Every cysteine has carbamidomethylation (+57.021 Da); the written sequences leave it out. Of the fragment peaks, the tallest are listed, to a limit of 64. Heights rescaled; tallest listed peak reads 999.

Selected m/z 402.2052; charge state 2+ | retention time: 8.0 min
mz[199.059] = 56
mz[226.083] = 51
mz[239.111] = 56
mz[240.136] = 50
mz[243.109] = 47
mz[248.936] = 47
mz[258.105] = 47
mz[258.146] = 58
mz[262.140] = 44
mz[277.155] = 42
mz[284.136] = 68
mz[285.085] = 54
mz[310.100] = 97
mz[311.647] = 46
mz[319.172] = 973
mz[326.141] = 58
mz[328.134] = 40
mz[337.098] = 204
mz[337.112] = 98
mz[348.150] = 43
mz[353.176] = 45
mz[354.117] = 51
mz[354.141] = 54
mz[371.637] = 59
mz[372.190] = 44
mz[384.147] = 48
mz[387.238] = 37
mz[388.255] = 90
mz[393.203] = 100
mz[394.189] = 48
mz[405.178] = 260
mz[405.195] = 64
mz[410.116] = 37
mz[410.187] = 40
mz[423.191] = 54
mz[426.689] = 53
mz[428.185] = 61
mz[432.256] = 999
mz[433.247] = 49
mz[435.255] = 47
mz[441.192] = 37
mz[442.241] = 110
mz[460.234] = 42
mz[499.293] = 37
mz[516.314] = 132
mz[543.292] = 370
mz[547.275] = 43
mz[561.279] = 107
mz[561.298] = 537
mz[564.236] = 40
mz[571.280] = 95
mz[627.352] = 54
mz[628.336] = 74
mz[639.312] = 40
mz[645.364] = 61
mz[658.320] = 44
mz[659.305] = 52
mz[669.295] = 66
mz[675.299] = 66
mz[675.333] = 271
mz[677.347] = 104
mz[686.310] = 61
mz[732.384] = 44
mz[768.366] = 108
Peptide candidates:
1. QNEISGR	very likely, 95%
Mods: none | Monoisotopic mass: 802.3933 Da | Mass error: +3.1 ppm | Backbone bonds with an ion: 3 of 6 | Protein: Metalloprotease MmpA (mmpA, Q9A710) | Observed mass: 802.396 Da | Residues whose order the peaks leave open: Q1-N2, S5-R7
Assigned peaks: 226.083 [b2-NH3]; 240.136 [int(ISG-H2O)]; 243.109 [b2]; 258.146 [int(ISG)]; 319.172 [y3]; 354.141 [b3-H2O]; 432.256 [y4]; 543.292 [y5-H2O]; 561.298 [y5]; 658.320 [y6-NH3]

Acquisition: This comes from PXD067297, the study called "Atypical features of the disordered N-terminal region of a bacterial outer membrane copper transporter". The sample comes from Caulobacter vibrioides NA1000. Conditions of this sample: strain: NA1000; medium: PYE. Digestion of the proteins employed trypsin. Spectra from timsTOF Pro.